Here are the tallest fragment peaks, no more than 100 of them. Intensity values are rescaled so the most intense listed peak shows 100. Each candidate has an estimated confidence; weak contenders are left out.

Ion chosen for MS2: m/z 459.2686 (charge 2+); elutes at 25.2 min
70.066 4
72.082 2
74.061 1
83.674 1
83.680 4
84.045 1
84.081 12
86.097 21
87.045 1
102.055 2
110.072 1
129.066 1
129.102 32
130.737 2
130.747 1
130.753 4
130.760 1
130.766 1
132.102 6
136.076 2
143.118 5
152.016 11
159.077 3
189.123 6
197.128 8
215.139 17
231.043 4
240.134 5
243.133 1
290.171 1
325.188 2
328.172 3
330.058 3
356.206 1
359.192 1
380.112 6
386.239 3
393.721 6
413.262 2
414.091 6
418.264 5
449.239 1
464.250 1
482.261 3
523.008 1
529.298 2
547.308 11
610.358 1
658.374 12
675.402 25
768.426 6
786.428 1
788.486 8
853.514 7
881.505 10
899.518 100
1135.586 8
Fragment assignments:
| m/z | ion |
|---|---|
| 132.102 | y1 |
| 189.123 | y2 |
| 290.171 | y3 |
| 418.264 | y4 |
| 547.308 | y5 |
| 675.402 | y6 |
| 788.486 | y7 |
| 243.133 | b2 |
| 786.428 | b7 |
| 393.721 | b7²⁺ |
| 529.298 | y5-H2O |
| 658.374 | y6-NH3 |
| 482.261 | b4-H2O |
| 610.358 | b5-H2O |
| 356.206 | b6-H2O²⁺ |
| 768.426 | b7-H2O |
| 102.055 | a1 |
| 215.139 | a2 |
| 359.192 | int(EKT) |
| 386.239 | int(KEK) |
| 74.061 | imm. T |
| 84.045 | imm. E-H2O |
| 84.081 | imm. K-NH3 |
| 86.097 | imm. L/I |
Top hit: EIKEKTGL
Reliability: 99%
Modifications: none
Share of listed intensity explained: 39%
Cleavages seen: 7 of 7
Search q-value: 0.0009
Neutral mass: 916.523 Da
Order not shown by the fragments: none

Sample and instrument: This sample is of Homo sapiens origin. Experimental condition: material: leukemic blasts; clinical group: acute myeloid leukemia; extract: MHC class I peptides. A protease was not used on the sample before the peptides were measured. Which instrument? Q Exactive HF.